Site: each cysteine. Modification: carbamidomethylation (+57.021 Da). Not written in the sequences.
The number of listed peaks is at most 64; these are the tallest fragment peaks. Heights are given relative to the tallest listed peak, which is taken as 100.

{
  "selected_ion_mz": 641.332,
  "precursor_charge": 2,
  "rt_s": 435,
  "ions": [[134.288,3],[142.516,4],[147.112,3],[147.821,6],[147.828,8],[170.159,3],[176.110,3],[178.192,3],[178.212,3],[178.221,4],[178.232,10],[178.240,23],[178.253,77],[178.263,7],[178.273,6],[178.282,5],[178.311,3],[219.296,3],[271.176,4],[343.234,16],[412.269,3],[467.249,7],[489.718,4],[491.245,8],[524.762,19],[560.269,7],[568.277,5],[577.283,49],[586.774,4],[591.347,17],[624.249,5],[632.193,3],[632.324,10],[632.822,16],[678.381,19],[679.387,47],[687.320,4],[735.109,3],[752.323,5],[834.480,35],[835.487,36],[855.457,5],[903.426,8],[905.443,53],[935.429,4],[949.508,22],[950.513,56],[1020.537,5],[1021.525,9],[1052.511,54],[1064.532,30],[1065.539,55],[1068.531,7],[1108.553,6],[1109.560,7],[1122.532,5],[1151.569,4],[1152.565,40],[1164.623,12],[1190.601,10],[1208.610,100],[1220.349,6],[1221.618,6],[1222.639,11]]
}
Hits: {"GRFTISRDDSK": "75%", "GRFTLSRDDSK": "25%"}
Leucine and isoleucine cannot be told apart here.
Peak assignments (top candidate):
mz,ion
147.112,y1+
467.249,b8++
524.762,b9++
568.277,b10++
591.347,c5-H+
632.324,p-H2O++
632.822,p-NH3++
678.381,c6-H+
679.387,c6+
834.480,c7-H+
835.487,c7+
905.443,z8+
949.508,c8-H+
950.513,c8+
1052.511,z9+
1064.532,c9-H+
1065.539,c9+
1068.531,y9+
1151.569,c10-H+
1152.565,c10+
1208.610,z10+

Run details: Biological source: Homo sapiens. Experimental condition: material: blood plasma IgG; clinical group: healthy control. Enzyme used for proteolysis: trypsin. The instrument was Orbitrap Fusion Lumos, and the fragmentation method was EThcD.